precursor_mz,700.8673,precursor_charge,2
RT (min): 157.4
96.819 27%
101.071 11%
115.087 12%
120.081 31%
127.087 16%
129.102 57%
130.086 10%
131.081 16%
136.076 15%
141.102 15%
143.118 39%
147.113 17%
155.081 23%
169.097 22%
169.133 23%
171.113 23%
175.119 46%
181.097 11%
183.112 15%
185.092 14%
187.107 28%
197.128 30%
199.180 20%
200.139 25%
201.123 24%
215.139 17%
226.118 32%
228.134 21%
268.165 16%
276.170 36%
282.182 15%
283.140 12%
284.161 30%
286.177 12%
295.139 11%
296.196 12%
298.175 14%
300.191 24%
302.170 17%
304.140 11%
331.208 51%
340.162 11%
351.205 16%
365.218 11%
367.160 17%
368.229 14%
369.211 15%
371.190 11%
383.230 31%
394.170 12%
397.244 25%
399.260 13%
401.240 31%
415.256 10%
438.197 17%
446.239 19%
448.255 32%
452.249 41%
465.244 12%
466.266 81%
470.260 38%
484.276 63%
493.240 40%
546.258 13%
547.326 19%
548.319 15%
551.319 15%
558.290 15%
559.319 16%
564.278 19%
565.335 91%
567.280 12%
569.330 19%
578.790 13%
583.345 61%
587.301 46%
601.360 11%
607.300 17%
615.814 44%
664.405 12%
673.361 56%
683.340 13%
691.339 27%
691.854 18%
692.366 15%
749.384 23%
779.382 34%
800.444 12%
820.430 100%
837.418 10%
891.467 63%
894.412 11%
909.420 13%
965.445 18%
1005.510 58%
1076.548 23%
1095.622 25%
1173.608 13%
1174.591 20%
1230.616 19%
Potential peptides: {"GLGPANAFNLDGVR": "99%"}
Modified residues: none
Monoisotopic mass: 1399.7208 Da
Backbone bonds with an ion: 11 of 13
Neutral mass: 1399.720 Da
Peptide ends: one end was not made by the enzyme
Ion assignments: 120.081 -> Imm-F, 143.118 -> a_2, 171.113 -> b_2, 175.119 -> y_1, 200.139 -> a_3, 226.118 -> int(GPA), 228.134 -> b_3, 268.165 -> int(LGP), 283.140 -> int(PAN), 331.208 -> y_3, 340.162 -> int(GPAN), 446.239 -> y_4, 493.240 -> b_6-NH3, 559.319 -> y_5, 564.278 -> b_7-NH3, 578.790 -> y_11-NH3 2+, 587.301 -> y_11 2+, 607.300 -> y_12-NH3 2+, 615.814 -> y_12 2+, 673.361 -> y_6, 820.430 -> y_7, 891.467 -> y_8, 1005.510 -> y_9, 1076.548 -> y_10, 1173.608 -> y_11, 1230.616 -> y_12

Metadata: Conditions of this sample: organism: Synechococcus; treatment: uninfected. The digest was prepared with trypsin. How were the spectra acquired? On Q Exactive, using HCD.